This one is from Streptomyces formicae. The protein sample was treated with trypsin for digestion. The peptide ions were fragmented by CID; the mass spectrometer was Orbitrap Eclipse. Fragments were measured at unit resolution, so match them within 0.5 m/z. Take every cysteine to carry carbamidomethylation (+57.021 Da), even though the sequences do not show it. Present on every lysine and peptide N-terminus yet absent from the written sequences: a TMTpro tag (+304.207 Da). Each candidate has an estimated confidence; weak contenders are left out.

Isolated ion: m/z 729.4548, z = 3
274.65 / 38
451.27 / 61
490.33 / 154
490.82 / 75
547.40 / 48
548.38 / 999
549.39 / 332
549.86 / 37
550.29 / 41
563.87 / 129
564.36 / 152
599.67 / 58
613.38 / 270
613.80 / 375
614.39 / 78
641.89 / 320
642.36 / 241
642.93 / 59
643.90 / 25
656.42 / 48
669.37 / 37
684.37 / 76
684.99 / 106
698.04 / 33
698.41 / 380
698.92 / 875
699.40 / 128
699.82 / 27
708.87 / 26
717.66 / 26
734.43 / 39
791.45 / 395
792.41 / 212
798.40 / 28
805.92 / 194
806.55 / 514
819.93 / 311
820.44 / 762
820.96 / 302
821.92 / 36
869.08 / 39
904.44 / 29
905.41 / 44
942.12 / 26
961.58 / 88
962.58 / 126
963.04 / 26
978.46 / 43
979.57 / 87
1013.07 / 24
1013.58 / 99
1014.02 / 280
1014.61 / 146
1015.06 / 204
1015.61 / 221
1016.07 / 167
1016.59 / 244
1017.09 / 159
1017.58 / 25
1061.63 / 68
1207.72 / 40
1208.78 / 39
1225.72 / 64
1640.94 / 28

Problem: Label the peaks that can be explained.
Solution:
| m/z | ion |
|---|---|
| 451.27 | y1 |
| 548.38 | y2 |
| 274.65 | y2²⁺ |
| 734.43 | y3 |
| 791.45 | y4 |
| 904.44 | y5 |
| 961.58 | y6 |
| 979.57 | b3 |
| 490.33 | b3²⁺ |
| 564.36 | b4²⁺ |
| 1225.72 | b5 |
| 613.80 | b5²⁺ |
| 641.89 | b6²⁺ |
| 698.92 | b7²⁺ |
| 820.44 | b9²⁺ |
| 962.58 | b3-NH3 |
| 549.39 | y2 13C |
| 792.41 | y4 13C |

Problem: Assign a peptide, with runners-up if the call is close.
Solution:
- KLEFVGIGWPK - almost certain, 99%

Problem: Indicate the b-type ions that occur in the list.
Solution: b3, b4, b5, b6, b7 and b9.

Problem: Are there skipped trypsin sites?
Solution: The chain stayed uncut after K1, which makes 1.

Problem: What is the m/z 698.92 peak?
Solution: Ion: b7²⁺. m/z: 698.92. Corresponds to the first 7 residues (KLEFVGI), charge 2+.

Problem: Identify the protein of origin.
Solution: Amino acid ABC transporter substrate-binding protein (KY5_4971, A0A291QE60), residues 507 to 517.